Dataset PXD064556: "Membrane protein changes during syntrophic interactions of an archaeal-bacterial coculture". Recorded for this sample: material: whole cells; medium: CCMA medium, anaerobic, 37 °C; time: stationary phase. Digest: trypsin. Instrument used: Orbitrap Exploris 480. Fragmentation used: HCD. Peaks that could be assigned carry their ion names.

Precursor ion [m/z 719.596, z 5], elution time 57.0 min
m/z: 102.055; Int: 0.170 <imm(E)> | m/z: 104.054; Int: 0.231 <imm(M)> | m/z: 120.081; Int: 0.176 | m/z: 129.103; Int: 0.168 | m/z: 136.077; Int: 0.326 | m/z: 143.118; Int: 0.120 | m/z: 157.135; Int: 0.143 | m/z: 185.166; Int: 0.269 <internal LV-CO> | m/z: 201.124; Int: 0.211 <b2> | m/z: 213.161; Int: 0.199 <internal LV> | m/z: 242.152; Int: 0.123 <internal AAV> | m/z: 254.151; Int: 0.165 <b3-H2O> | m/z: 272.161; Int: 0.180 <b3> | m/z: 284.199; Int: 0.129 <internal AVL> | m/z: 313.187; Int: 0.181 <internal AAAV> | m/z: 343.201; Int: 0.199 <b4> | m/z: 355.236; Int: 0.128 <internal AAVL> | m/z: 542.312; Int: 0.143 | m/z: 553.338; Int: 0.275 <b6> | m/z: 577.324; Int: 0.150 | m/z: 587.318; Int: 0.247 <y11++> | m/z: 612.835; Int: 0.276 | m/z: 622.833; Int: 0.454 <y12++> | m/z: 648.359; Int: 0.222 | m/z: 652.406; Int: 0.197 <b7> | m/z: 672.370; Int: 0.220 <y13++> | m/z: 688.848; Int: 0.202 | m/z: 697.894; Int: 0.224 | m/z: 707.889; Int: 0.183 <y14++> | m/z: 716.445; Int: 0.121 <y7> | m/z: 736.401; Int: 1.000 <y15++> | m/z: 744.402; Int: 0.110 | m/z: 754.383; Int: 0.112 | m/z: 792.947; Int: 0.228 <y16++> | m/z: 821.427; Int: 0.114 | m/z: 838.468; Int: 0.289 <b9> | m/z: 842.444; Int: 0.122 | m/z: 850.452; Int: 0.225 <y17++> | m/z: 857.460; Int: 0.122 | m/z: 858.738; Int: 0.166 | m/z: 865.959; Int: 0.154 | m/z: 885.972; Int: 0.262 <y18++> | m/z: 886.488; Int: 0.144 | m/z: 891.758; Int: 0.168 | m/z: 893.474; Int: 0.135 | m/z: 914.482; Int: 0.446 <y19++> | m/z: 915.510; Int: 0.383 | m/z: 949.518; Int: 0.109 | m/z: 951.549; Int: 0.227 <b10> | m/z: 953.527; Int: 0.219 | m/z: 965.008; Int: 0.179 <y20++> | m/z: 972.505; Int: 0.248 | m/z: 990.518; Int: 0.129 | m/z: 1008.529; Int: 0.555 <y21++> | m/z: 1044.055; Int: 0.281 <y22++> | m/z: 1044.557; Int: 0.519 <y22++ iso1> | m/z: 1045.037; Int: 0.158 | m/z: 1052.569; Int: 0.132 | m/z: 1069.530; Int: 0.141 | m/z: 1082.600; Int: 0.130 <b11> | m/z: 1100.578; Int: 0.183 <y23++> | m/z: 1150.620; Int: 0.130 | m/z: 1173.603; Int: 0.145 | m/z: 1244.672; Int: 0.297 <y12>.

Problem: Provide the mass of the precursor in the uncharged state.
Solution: 3592.944 Da [(m/z − 1.00728) × 5].

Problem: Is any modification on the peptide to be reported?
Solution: None.

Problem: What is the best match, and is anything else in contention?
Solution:
1. LSAAPLVEGLMAAAVLASTGADLGAVAEEAQSALAAKR 0.99

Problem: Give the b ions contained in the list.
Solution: b2, b3, b4, b6, b7, b9, b10 and b11.

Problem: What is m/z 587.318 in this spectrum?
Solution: m/z 587.318 = y11++; the last 11 residues (EEAQSALAAKR), charge 2+.